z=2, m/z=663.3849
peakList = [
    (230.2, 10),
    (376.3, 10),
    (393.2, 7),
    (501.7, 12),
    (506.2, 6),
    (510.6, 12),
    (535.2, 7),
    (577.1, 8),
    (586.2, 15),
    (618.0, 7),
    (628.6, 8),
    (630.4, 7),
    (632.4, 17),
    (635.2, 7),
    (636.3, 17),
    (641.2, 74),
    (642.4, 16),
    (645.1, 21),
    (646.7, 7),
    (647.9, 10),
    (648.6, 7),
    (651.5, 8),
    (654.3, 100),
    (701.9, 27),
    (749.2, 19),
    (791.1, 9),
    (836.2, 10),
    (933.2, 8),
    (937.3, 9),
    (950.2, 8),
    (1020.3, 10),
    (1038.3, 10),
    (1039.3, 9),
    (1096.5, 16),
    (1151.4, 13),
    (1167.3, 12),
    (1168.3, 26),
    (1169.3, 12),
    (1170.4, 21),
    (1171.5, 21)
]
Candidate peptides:
1) [TMT6plex]-GTFTLSTTLR (prob. 0.85)
2) [TMT6plex]-GTFTISTTLR (prob. 0.15)
Modified residues: a TMT 6/10/11-plex tag on the N-terminus; Intensity explained: 35%; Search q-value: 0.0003
Fragment annotation for the first candidate:
| m/z | ion |
|---|---|
| 535.2 | b(3) |
| 577.1 | y(5) |
| 618.0 | b(4)-H2O |
| 636.3 | b(4) |
| 654.3 | p-H2O^2+ |
| 749.2 | b(5) |
| 791.1 | y(7) |
| 836.2 | b(6) |
| 937.3 | b(7) |
| 1020.3 | b(8)-H2O |
| 1038.3 | b(8) |
| 1151.4 | b(9) |

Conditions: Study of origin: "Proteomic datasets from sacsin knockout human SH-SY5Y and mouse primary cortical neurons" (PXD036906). The material is from Mus musculus. The peptides result from digestion with trypsin. The spectra were recorded with CID fragmentation. The fragment scans are low resolution (about ±0.5 m/z).